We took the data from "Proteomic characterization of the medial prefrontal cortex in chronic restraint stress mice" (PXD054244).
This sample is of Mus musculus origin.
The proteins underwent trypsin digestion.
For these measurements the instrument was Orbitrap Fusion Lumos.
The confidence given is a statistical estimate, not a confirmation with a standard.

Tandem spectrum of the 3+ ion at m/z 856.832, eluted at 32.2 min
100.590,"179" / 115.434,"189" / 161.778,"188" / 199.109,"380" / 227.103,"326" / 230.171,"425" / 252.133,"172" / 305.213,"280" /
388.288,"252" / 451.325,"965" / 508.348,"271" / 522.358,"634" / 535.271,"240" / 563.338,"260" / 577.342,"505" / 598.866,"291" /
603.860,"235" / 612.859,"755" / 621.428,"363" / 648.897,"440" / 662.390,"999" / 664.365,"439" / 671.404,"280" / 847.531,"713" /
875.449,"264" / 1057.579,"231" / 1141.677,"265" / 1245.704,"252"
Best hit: (tmtpro)-DDK(tmtpro)VSAVPTEAPEVAK(tmtpro) (99%)
PTMs: a TMTpro tag on the N-terminus, a TMTpro tag on K3 and a TMTpro tag on K16
Elemental formula: C95[13C]21H193N21[15N]6O36
Calculated monoisotopic mass: 2567.4628 Da
Intensity explained: 62%
Protein: Protein unc-13 homolog A (Unc13a, Q4KUS2)
Matched peaks:
451.33 → y1
522.36 → y2
621.43 → y3
847.53 → y5
1245.70 → y9
535.27 → b2
577.34 → b5^2
612.86 → b6^2
662.39 → b7^2
603.86 → b6-H2O^2
199.11 → internal PT
227.10 → internal PE
305.21 → cleaved tag